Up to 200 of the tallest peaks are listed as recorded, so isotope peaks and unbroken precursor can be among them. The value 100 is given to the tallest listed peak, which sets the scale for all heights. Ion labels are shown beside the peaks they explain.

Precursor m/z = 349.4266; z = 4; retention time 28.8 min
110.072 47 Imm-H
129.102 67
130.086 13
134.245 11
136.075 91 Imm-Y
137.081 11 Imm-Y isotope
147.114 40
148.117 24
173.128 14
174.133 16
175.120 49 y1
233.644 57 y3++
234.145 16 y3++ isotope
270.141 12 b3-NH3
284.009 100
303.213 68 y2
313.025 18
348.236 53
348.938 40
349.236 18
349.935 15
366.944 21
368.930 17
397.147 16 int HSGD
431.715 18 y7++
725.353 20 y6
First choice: KASM(+15.99)VHSGDYKR, fairly confident
PTMs: oxidation on M4; Chemical formula: C58H95N19O19S; Monoisotopic mass: 1393.6772 Da; Explained intensity: 47%; Bond coverage: 5 of 11; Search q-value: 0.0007; Protein: Large ribosomal subunit protein bL35 (rpmI, Q04KW8); Residues whose order the peaks leave open: K1-V5, S7-D9

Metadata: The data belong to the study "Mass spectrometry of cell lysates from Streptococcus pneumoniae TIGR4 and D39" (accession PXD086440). Species listed for the study: Streptococcus pneumoniae TIGR4 and Streptococcus pneumoniae D39. Digestion of the proteins employed trypsin. Spectra were acquired by HCD fragmentation; the instrument was Q Exactive HF.